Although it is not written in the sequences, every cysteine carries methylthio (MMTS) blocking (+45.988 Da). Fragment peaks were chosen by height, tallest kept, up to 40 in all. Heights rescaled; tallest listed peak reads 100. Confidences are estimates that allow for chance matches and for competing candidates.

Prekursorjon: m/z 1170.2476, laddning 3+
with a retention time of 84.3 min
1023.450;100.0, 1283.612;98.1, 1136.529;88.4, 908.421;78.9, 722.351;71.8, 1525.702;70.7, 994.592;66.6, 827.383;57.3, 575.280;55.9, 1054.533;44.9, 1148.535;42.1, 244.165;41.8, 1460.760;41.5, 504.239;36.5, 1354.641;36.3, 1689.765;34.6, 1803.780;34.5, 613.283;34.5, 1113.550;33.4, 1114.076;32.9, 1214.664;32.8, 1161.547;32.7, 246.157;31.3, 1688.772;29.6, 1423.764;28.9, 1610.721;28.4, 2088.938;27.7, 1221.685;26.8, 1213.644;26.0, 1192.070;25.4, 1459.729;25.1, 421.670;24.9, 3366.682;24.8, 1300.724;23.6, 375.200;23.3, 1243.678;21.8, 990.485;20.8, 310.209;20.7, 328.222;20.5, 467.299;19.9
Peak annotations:
m/z 246.16: y2
m/z 375.20: y3
m/z 504.24: y4
m/z 575.28: y5
m/z 722.35: y6
m/z 908.42: y7
m/z 1023.45: y8
m/z 1136.53: y9
m/z 1283.61: y10
m/z 1354.64: y11
m/z 1525.70: y13
m/z 1688.77: y14
m/z 1803.78: y15
m/z 2088.94: y18
m/z 328.22: b3
m/z 994.59: b10
m/z 1113.55: b22 2+
m/z 310.21: b3-H2O
m/z 613.28: int(PESLGE)
m/z 1689.77: y14 isotope
Hits: {"IITAEAGKPIPESLGEVDYGNAFIDWFAEEAR": "99%"}
Modifications: none
Mass error: +0.3 ppm
Intensity explained: 61%
Bond coverage: 16 of 31
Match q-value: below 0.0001
Neutral mass: 3507.721 Da
Order taken from the database: I1-T3, A4-I10, P11-L14, G15-V17, G20-N21, A31-R32

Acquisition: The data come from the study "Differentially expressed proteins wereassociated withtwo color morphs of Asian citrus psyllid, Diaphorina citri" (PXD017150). The sample under study is from Diaphorina citri. Digestion of the proteins employed trypsin. MS instrument: Q Exactive.